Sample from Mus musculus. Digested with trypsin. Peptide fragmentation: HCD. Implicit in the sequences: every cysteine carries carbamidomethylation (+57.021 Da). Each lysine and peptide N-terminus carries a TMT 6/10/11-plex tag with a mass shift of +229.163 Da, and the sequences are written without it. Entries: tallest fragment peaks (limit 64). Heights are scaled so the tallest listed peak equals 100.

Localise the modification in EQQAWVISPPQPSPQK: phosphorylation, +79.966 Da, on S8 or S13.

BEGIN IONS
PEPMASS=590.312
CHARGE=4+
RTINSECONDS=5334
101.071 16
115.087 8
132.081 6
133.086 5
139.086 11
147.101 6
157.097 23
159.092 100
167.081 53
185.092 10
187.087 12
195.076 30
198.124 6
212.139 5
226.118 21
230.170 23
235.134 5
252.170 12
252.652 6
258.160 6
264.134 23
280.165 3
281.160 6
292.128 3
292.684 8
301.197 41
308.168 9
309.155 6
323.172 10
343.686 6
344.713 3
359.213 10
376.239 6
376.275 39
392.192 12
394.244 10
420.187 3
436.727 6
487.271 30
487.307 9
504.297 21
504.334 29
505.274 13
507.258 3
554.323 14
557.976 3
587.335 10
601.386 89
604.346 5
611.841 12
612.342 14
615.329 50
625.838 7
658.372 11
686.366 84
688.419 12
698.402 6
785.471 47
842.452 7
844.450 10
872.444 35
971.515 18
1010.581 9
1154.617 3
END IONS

The site is S8, and the peptide is written EQQAWVIS[+79.9663]PPQPSPQK. Compatible with y8(2+) at 554.323, y4 at 688.419 and y5 at 785.471: S8. Not compatible: S13.

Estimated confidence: 0.99
Annotated peaks: 159.09 is immonium W, 601.39 is y3, 686.37 is b4, 167.08 is int(PS-18), 615.33 is b3, 785.47 is y5, 301.20 is y3(2+), 376.28 is y1, 872.44 is b5, 487.27 is b2, 504.33 is y2, 157.10 is int(PS-28), 230.17 is intact tag, 226.12 is int(PQ), 971.52 is b6, 101.07 is immonium Q, 554.32 is y8(2+), 688.42 is y4, 658.37 is a4, 844.45 is a5, 323.17 is int(PPQ), 587.34 is a3, 359.21 is b1, 185.09 is int(PS), 1010.58 is y7, 487.31 is y2-17, 292.68 is y3-17(2+), 198.12 is int(PQ-28), 507.26 is int(PPQPS), 344.71 is y4(2+)